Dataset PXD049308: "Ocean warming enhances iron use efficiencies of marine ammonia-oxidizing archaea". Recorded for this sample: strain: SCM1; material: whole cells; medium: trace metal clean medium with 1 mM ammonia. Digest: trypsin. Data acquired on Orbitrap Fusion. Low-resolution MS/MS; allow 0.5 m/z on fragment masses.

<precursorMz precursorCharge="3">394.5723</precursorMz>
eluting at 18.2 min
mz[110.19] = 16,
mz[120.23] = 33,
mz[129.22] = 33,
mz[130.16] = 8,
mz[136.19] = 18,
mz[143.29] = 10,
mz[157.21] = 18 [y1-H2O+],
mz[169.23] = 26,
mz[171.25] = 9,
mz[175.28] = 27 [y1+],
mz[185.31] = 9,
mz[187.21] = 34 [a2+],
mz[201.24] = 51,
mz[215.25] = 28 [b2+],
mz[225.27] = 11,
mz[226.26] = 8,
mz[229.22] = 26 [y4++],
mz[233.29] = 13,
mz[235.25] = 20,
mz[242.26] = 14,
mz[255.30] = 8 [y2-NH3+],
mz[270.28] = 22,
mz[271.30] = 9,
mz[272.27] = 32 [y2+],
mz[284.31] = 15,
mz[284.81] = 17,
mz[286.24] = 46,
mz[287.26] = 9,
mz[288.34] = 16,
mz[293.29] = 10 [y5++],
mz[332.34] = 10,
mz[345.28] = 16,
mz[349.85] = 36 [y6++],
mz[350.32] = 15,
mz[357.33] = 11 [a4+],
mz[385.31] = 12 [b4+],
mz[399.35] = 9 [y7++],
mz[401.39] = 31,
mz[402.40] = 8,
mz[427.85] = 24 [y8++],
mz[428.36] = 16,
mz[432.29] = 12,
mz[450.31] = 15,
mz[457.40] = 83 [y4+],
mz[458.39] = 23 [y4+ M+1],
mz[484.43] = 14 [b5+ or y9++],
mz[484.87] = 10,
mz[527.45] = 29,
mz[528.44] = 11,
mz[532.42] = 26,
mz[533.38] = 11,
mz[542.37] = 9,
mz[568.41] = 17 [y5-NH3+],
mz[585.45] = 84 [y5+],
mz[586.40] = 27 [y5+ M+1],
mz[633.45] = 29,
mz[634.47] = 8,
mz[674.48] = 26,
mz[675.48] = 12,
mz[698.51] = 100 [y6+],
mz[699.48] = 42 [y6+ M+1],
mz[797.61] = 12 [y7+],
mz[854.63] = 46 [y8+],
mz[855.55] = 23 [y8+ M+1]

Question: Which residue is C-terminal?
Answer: It is arginine (R).

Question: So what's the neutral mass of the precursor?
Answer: That works out to 1180.695 Da: (m/z − 1.00728) × 3.

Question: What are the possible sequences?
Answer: VDLGVLQGKPR
Certainty: secure

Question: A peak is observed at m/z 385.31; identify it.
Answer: The ion b4+ gives the peak at m/z 385.31; it corresponds to the first 4 residues (VDLG), charge 1+.

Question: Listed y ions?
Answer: y1, y2, y4, y5, y6, y7 and y8.

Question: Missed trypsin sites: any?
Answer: Count: 0.